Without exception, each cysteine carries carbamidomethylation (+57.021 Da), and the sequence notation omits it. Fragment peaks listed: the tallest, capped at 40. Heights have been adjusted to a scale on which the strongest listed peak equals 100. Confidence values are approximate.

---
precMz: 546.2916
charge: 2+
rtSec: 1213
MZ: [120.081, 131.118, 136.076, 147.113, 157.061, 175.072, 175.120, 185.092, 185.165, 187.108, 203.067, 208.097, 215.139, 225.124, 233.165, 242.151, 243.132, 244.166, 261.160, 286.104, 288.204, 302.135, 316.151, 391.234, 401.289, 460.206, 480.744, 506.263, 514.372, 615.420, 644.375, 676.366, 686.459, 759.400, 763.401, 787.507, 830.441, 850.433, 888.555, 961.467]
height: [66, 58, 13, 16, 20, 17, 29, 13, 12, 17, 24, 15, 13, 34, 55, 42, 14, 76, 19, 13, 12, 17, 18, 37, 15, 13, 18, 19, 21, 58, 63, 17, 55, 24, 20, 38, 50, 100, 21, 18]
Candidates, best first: {"LQSSGLDFPK": "99%"}
PTMs: none
Calculated monoisotopic mass: 1090.5659 Da
Bond coverage: 7 of 9
Neutral mass: 1090.569 Da
Termini: one end was not made by the enzyme
Matched peaks:
120.081 immonium F
147.113 y1
225.124 b2-NH3
242.151 b2
244.166 y2
391.234 y3
480.744 y9-H2O++
506.263 y4
676.366 y6
763.401 y7
850.433 y8
961.467 y9-NH3

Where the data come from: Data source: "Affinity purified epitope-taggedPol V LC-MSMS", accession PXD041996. Organism: Arabidopsis thaliana. Sample details: strain: T87 cell line; material: cultured cells; genotype: stably expressing 3xFLAG-10xHis-NRPE1 and GFP; extract: anti-FLAG affinity purified Pol V complex; medium: JPL3 medium. Digestion enzyme: trypsin. The spectra come from Q Exactive, and fragmentation was by HCD.